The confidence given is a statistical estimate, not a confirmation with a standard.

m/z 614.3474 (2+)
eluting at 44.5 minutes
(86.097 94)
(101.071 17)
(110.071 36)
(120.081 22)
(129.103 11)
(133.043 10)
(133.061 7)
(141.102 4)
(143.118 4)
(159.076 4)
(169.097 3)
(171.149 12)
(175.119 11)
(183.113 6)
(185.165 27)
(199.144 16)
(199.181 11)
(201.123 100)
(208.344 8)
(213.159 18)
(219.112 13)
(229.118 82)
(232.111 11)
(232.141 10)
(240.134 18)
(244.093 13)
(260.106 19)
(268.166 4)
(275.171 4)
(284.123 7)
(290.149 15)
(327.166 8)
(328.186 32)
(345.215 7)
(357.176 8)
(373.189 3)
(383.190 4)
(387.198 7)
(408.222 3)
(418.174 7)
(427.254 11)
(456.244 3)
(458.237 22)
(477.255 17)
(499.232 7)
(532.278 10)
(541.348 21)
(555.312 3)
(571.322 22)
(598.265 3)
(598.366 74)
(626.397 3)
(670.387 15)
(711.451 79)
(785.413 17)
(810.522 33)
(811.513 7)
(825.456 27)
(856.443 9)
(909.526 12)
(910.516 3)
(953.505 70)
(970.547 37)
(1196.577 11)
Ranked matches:
#1 ASVC[Carbamidomethyl]VLGPLVGR (99%)
Mass error: -0.2 ppm; Share of listed intensity explained: 34%; Cleavages seen: 8 of 11; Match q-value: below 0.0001; Source protein: UDP-N-acetylglucosamine 1-carboxyvinyltransferase (murA, A0A9R0P594); Protein's organism: Amycolatopsis mediterranei; Measured neutral mass: 1226.680 Da
Explained peaks: 175.12 [y1]; 232.14 [y2]; 541.35 [y5]; 598.37 [y6]; 711.45 [y7]; 810.52 [y8]; 970.55 [y9]; 159.08 [b2]; 418.17 [b4]; 240.13 [b3-H2O]; 499.23 [b5-H2O]; 268.17 [internal-LGP]; 373.19 [internal-C[Carbamidomethyl]VL]; 86.10 [immonium L/I]; 133.04 [immonium C(cam)]

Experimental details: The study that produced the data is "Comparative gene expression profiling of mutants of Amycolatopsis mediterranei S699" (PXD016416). Sampled organism(s): Amycolatopsis mediterranei S699. Sample details: material: cells. Protease for the digest: trypsin. Measurements were performed with Q Exactive as the instrument.